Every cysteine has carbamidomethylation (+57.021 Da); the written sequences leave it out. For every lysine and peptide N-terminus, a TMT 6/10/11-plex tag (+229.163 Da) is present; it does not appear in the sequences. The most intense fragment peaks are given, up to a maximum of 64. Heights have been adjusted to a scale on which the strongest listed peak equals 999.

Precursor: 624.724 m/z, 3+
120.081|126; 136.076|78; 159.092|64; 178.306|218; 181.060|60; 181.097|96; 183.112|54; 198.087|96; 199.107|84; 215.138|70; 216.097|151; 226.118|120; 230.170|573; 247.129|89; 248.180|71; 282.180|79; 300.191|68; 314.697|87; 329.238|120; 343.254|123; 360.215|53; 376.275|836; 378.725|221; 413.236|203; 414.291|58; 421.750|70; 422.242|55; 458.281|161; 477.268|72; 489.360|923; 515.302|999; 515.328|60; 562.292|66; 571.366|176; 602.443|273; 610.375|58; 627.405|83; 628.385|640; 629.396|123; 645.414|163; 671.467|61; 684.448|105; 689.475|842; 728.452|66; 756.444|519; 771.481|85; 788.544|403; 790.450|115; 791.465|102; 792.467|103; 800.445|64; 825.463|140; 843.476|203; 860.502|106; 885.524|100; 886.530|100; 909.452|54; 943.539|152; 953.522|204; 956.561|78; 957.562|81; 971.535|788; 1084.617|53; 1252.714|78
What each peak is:
internal QS-H2O: 198.087
internal QS: 216.097
whole tag: 230.170
internal IVS-H2O: 282.180
internal IVS: 300.191
b1: 343.254
y1: 376.275
y2: 489.360
b3: 515.302
y3: 602.443
b4-H2O: 610.375
b4: 628.385
y4-H2O: 671.467
y4: 689.475
a5: 728.452
b5: 756.444
y5: 788.544
b6-H2O: 825.463
b6: 843.476
a7: 943.539
b7-H2O: 953.522
b7: 971.535
b8: 1084.617
b10-H2O: 1252.714
Call: IGDLQSQIVSLLK [firm, 99%]
Mods: only the fixed ones
Elemental formula: C79[13C]8H152N18[15N]2O24
Calculated mass: 1871.1497 Da
Bonds covered: 11 of 12
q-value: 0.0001
Precursor neutral mass: 1871.150 Da
Order taken from the database: G2-D3

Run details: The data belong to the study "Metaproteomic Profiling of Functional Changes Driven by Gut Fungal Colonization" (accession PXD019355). The sample under study is from Mus musculus. Sample conditions: material: jejunal tissue. Digestion protease: trypsin. Instrument: Orbitrap Fusion Lumos, HCD.